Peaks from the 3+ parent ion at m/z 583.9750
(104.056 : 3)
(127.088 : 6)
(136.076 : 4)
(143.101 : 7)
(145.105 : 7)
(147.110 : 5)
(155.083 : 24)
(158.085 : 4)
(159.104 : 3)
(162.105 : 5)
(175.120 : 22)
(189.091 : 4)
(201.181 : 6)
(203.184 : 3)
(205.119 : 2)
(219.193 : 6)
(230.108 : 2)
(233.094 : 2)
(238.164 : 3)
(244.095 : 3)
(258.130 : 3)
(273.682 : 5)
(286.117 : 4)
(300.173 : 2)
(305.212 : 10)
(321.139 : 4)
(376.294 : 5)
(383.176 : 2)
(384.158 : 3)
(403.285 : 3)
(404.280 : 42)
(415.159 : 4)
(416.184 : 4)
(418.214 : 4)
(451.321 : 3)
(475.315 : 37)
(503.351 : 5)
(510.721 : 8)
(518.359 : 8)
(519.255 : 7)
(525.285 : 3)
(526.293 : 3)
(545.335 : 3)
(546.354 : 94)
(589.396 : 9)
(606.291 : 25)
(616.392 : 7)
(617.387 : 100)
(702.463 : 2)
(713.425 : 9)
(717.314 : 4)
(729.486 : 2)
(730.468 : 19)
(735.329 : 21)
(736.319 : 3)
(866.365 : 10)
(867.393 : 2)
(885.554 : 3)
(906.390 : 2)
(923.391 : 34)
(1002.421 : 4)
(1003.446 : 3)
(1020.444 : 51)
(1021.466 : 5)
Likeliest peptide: [iTRAQ8plex]-VAAALPGMESTQDR
Match probability: 0.99
PTMs: an iTRAQ 8-plex tag on the N-terminus; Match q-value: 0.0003
Matched peaks:
internal PG-CO	127.088
internal PG	155.083
y1	175.120
intact tag	305.212
b1	404.280
b2	475.315
y9^2	510.721
a3	518.359
y4	519.255
b3	546.354
a4	589.396
y5	606.291
b4	617.387
y6-H2O	717.314
b5	730.468
y6	735.329
y7	866.365
y8	923.391
y9-H2O	1002.421
y9	1020.444

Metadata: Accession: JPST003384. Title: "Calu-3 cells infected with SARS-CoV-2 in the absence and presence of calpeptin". Derived from Homo sapiens. Sample details: strain: Calu-3; material: cells. Digestion: trypsin. Data acquired on TripleTOF 5600.